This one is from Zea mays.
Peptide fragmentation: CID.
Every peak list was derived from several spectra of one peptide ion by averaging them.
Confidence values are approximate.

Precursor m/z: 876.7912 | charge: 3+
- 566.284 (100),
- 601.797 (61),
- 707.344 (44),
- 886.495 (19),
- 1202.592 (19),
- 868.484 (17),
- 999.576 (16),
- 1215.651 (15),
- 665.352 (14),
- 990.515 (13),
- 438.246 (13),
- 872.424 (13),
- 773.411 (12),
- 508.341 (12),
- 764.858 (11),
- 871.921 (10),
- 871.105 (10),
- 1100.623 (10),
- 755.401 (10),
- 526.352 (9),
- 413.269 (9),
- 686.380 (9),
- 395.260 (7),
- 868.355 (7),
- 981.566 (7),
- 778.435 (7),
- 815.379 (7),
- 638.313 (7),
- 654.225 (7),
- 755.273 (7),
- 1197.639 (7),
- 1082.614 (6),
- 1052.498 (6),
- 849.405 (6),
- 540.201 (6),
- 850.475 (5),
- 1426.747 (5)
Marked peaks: b4-H2O at 395.260, b4 at 413.269, y8++ at 438.246, b5-H2O at 508.341, b5 at 526.352, y5 at 566.284, y11++ at 601.797, y6 at 665.352, b6 at 686.380, y13++ at 707.344, b7-H2O at 755.401, y14++ at 764.858, b7 at 773.411, y7 at 778.435, y15++ at 815.379, b8-H2O at 868.484, parent-NH3+++ at 871.105, y16++ at 871.921, y16++ 13C at 872.424, b8 at 886.495, b9-H2O at 981.566, y9 at 990.515, b9 at 999.576, b10-H2O at 1082.614, b10 at 1100.623, b11-H2O at 1197.639, y11 at 1202.592, b11 at 1215.651, b13 at 1426.747
Proposed peptide: VLLSIC[Carbamidomethyl]SLLTDPNPDDPLVPEIAH, probability 99%
Elemental formula: C117H190N28O38S | Monoisotopic mass: 2627.3517 Da | Matched intensity: 91% | Backbone bonds with an ion: 14 of 23 | Stretches of unproven order: V1-S4, P12-N13, P14-D15, P20-H24